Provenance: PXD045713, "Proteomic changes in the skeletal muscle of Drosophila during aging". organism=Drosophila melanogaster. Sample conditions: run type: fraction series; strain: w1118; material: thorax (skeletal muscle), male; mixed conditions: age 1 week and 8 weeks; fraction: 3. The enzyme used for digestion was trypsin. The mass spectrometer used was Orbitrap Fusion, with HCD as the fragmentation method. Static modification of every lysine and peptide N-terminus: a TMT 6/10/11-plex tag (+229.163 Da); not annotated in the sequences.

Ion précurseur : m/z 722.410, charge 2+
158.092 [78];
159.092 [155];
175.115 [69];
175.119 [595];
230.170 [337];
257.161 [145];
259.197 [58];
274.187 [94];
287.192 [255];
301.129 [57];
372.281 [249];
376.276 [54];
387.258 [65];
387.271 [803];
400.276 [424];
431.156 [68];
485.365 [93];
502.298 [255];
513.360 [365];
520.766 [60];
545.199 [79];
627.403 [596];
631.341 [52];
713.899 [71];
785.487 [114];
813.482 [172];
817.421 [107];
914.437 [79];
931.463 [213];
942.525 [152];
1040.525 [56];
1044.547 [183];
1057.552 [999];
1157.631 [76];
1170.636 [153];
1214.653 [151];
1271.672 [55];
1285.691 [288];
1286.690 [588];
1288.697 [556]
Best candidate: GLINWEDIVR, probability 99%
Modifications: only the fixed ones
Molecular formula: C63[13C]4H107N16[15N]O18
Monoisotopic mass: 1442.8085 Da
Explained intensity: 79%
Bonds covered: 9 of 9
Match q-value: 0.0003
Protein: GH11113p (Galk, Q95U34)
Organism: Drosophila melanogaster
Residues the ladder does not order: none
What each peak is:
m/z 1057.552: b7
m/z 387.271: y3
m/z 627.403: b4
m/z 175.119: y1
m/z 400.276: b2
m/z 513.360: b3
m/z 230.170: cleaved tag
m/z 502.298: y4
m/z 287.192: b1
m/z 372.281: a2
m/z 931.463: y7
m/z 1044.547: y8
m/z 813.482: b5
m/z 159.092: imm. W
m/z 1170.636: b8
m/z 942.525: b6
m/z 257.161: y2-NH3
m/z 785.487: a5
m/z 817.421: y6
m/z 274.187: y2
m/z 485.365: a3
m/z 545.199: NWED internal
m/z 914.437: y7-NH3
m/z 158.092: y1-NH3
m/z 1157.631: y9
m/z 713.899: parent-NH3++
m/z 431.156: WED internal
m/z 259.197: a1
m/z 301.129: NW internal
m/z 1040.525: b7-NH3
m/z 631.341: y5